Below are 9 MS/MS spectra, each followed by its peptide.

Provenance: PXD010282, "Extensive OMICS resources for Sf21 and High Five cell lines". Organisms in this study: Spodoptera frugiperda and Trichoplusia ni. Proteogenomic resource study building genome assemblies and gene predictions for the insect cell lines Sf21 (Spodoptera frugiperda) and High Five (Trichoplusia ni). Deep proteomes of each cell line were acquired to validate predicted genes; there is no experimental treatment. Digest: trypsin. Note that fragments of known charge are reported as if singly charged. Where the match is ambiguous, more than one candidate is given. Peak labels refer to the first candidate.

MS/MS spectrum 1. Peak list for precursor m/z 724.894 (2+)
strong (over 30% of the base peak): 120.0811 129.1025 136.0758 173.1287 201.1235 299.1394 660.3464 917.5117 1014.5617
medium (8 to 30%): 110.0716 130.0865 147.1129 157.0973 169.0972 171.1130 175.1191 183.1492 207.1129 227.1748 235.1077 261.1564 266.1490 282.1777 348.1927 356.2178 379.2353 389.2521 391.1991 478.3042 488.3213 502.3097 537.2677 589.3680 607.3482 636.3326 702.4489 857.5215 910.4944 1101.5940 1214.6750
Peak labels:
ion	m/z
y1	147.11
y2	261.16
y4	537.27
y5	636.33
y8	917.51
y9	1014.56
y10	1101.59
b2	201.12
b3	348.19
y1-H2O	129.10
y1-NH3	130.09
y3-NH3	391.20
a2	173.13
int(PA)	169.10
int(FS-CO)	207.11
int(FS)	235.11
int(PPA)	266.15
int(PPAL)	379.24
int(PPALV)	478.30
int(PPALVE)	607.35
immonium F	120.08
Suggested sequence: SLFSPPALVEFNK
Assignment confidence: very strong, 99%
Other contenders: none close

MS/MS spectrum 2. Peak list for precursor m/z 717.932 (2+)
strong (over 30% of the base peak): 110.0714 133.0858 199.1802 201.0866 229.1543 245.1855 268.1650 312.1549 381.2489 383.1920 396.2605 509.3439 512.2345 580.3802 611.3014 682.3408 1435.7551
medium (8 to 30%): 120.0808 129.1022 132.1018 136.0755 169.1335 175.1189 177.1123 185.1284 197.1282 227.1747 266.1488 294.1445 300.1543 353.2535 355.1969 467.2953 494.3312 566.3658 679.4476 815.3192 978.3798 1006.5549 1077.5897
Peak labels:
ion	m/z
y1	132.10
y2	245.19
b3	312.15
b4	383.19
b5	512.23
b6	611.30
b7	682.34
b10	1006.55
b11	1077.59
y2-H2O	227.17
b3-H2O	294.14
a4	355.20
int(PVA)	268.17
int(AEV)	300.15
int(PVAL)	381.25
int(VAKP)	396.26
int(PVALL)	494.33
Suggested sequence: (-17.03)-QSLAEVAKPVALLI
Assignment confidence: very strong, 99%
Other contenders: none close

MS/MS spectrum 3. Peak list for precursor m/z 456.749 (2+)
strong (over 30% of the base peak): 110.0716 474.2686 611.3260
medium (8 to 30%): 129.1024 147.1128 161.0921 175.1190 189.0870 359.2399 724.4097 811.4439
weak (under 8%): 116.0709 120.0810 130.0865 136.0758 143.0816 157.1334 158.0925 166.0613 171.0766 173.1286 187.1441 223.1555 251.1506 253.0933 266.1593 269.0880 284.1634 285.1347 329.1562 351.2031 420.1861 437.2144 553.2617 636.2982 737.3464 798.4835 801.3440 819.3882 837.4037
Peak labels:
ion	m/z
y1	175.12
y3	359.24
y4	474.27
y5	611.33
y6	724.41
y7	811.44
b2	189.09
y1-NH3	158.09
b2-H2O	171.08
b3-H2O	284.16
a2	161.09
int(LH-CO)	223.16
int(LH)	251.15
int(HD)	253.09
int(LHDA)	437.21
immonium H	110.07
Suggested sequence: TSLHDALR
Assignment confidence: very strong, 99%
Other contenders: none close

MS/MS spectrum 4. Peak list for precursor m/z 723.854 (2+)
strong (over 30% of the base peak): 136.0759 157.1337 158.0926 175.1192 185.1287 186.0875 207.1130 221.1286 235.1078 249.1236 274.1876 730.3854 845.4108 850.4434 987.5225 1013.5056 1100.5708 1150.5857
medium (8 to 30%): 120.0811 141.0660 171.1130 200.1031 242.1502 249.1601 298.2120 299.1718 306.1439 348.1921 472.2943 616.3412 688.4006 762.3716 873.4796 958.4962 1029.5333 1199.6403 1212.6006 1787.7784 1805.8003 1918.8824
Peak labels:
ion	m/z
y1	175.12
y2	274.19
y7	850.44
y8	1013.51
y10	1212.60
b2	235.11
b3	306.14
y1-NH3	158.09
a2	207.11
immonium Y	136.08
Suggested sequence: AYAQYGQYIDVR
Assignment confidence: very strong, 99%
Other contenders: none close

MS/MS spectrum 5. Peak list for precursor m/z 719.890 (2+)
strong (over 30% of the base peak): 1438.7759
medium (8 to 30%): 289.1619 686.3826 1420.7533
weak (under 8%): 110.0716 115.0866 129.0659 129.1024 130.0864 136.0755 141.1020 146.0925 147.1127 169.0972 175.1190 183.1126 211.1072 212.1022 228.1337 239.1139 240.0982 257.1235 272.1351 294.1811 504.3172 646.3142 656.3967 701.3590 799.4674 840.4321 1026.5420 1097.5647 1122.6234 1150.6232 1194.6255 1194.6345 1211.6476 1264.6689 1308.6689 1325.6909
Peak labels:
ion	m/z
y1	175.12
y2	289.16
y6	701.36
y11	1211.65
y12	1325.69
b2	228.13
b11	1150.62
b12	1264.67
y2-NH3	272.14
y7-NH3	840.43
y9-NH3	1026.54
y10-NH3	1097.56
y11-NH3	1194.63
y12-NH3	1308.67
b2-NH3	211.11
a11	1122.62
precursor	1438.78
Suggested sequence: INPASVRPVSENR
Assignment confidence: strong, 90%
Other contenders: none close

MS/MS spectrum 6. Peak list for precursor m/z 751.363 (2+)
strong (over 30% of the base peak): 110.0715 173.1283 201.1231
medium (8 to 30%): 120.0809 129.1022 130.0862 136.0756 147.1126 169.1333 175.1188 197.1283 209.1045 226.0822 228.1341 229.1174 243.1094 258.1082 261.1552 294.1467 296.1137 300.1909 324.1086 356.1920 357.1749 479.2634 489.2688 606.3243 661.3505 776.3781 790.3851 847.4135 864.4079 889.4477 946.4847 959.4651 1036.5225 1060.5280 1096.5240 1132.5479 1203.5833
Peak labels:
ion	m/z
y1	147.11
y2	294.15
b2	229.12
b4	479.26
y1-H2O	129.10
y1-NH3	130.09
y9-CH4SO	959.47
y10-CH4SO	1096.52
a2	201.12
int(AAD)	258.11
immonium H	110.07
Suggested sequence: DLIHAADTIEEM(+15.99)K
Assignment confidence: strong, 90%
Other contenders: none close

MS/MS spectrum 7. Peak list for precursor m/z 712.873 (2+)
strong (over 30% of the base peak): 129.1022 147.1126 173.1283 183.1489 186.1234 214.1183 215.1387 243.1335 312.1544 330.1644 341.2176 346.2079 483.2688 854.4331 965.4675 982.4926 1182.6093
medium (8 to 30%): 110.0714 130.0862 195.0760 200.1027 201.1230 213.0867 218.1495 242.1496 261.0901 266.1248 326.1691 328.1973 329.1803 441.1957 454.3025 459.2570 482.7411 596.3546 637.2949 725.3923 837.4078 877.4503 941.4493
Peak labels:
ion	m/z
y1	147.11
y2	218.15
y3	346.21
y4	483.27
y5	596.35
y6	725.39
y7	854.43
y8	982.49
y10	1182.61
b2	243.13
b3	330.16
y1-H2O	129.10
y1-NH3	130.09
y2-NH3	201.12
y3-H2O	328.20
y3-NH3	329.18
y7-NH3	837.41
y8-NH3	965.47
y8-H2O^2+	482.74
b3-H2O	312.15
a2	215.14
int(QA)	200.10
int(LQ)	242.15
int(HQ)	266.12
immonium H	110.07
Suggested sequence: IESLQEELHQAK
Assignment confidence: very strong, 99%
Other contenders: none close

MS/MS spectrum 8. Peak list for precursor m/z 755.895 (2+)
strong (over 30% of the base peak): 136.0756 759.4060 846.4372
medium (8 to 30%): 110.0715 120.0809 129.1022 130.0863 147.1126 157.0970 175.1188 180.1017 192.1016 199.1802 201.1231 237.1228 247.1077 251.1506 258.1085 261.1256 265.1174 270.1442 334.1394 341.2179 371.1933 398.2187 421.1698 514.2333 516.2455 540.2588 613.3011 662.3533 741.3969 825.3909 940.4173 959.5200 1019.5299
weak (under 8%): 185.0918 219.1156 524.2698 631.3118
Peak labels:
ion	m/z
y1	147.11
y6	662.35
y7	759.41
y8	846.44
y9	959.52
b2	265.12
y1-H2O	129.10
y1-NH3	130.09
y7-H2O	741.40
b2-H2O	247.11
b3-H2O	334.14
b4-H2O	421.17
a2	237.12
int(SP-CO)	157.10
int(SP)	185.09
int(SL)	201.12
int(PPSTM)	514.23
int(PSTMV)	516.25
int(PPSTMV)	613.30
immonium Y	136.08
Suggested sequence: YTSSLLSPPSTMVK
Assignment confidence: strong, 90%
Other contenders: none close

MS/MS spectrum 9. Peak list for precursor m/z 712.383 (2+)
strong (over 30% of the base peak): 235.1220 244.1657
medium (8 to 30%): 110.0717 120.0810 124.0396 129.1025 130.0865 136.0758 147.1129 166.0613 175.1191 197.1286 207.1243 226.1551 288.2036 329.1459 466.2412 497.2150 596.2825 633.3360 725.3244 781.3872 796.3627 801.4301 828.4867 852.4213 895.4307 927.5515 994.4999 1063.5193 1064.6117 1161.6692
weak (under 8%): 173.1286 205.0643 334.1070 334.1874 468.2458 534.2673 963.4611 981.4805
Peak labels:
ion	m/z
y1	147.11
y2	244.17
y8	828.49
y9	927.55
y10	1064.61
y11	1161.67
b4	497.22
b5	596.28
b6	725.32
b7	796.36
b8	895.43
b9	994.50
y1-H2O	129.10
y1-NH3	130.09
y2-H2O	226.16
b10-H2O	1063.52
int(VP)	197.13
int(PHV)	334.19
int(PHVEA)	534.27
int(PHVEAV)	633.34
immonium H	110.07
immonium F	120.08
Suggested sequence: DFPHVEAVVSVPK
Assignment confidence: very strong, 99%
Other contenders: none close